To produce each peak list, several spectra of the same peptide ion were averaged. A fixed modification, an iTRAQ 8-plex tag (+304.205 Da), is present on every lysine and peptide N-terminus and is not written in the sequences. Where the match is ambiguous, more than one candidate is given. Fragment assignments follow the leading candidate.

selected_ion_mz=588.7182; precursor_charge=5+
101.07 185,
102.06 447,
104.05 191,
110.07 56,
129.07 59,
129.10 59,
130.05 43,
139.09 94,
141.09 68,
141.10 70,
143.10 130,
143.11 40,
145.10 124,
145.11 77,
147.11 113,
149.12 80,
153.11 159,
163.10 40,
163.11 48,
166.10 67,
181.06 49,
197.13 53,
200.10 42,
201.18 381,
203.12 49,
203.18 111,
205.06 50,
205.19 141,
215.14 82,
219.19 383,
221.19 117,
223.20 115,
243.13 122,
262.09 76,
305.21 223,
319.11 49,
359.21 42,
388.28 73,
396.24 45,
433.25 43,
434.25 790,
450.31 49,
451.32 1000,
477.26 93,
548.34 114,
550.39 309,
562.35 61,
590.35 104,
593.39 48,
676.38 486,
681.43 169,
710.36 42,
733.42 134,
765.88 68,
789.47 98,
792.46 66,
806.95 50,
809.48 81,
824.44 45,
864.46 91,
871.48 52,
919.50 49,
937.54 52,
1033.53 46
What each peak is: y1 451.32, y2 550.39, y3 681.43, y4 809.48, y6 937.54, b1 434.25, b3 676.38, b4 789.47, b6 1033.53, b7^2 733.42, b8^2 806.95, b9^2 871.48, y4-NH3 792.46, b10-H2O^2 919.50, internal-GA 129.07, internal-AQ 200.10, internal-M(+15.99)G 205.06, internal-IE-CO 215.14, internal-IE 243.13, internal-NM(+15.99) 262.09, internal-NM(+15.99)G 319.11, internal-DK 548.34, internal-EDKF 824.44, imm(Q) 101.07, imm(E) 102.06, imm(M) 104.05, tag ion 305.21
What it could be:
#1 EIELEDKFENM(+15.99)GAQMVK (99%)
Theoretical neutral mass: 2938.5548 Da
Share of listed intensity explained: 60%
From protein: Chaperonin GroEL (groEL, P0A6F5)

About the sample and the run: The biological material was derived from Escherichia coli. Fragmented by HCD.